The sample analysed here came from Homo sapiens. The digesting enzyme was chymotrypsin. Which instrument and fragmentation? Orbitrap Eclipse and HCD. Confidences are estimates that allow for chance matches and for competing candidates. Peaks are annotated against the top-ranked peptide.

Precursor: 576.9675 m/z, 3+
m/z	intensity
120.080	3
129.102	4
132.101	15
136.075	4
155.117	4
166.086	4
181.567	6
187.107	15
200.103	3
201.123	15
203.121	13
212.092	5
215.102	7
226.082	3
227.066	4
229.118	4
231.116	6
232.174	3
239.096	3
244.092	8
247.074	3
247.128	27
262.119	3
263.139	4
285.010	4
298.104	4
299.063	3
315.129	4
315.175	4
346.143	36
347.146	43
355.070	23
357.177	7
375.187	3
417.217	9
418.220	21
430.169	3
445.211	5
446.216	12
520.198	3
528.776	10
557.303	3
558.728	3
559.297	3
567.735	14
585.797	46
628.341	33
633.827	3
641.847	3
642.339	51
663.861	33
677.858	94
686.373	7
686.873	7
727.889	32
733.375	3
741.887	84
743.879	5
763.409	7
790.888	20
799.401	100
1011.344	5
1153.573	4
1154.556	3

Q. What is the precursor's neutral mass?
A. Computed: 1727.881 Da. Method: (m/z − 1.00728) × 3.

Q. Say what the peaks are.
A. 132.101 [y1 +L], 247.128 [y2 +D], 375.187 [y3 +Q], 315.175 [b3 +SAR], 557.303 [b5 +LE], 528.776 [b9²⁺], 585.797 [b10²⁺ +N], 642.339 [b11²⁺ +L], 677.858 [b12²⁺ +A], 741.887 [b13²⁺ +Q], 799.401 [b14²⁺ +D], 229.118 [y2-H2O], 357.177 [y3-H2O], 633.827 [b11-NH3²⁺], 733.375 [b13-NH3²⁺], 790.888 [b14-NH3²⁺], 200.103 [internal-AQ], 244.092 [internal-QD], 315.129 [internal-AQD]

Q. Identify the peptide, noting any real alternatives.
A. SARLEVERDNLAQDL (near certain)

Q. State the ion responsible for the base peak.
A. It is b14²⁺ at m/z 799.401: the first 14 residues (SARLEVERDNLAQD), charge 2+.

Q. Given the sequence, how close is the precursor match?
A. Calculated m/z: 576.9674; error: +0.3 ppm.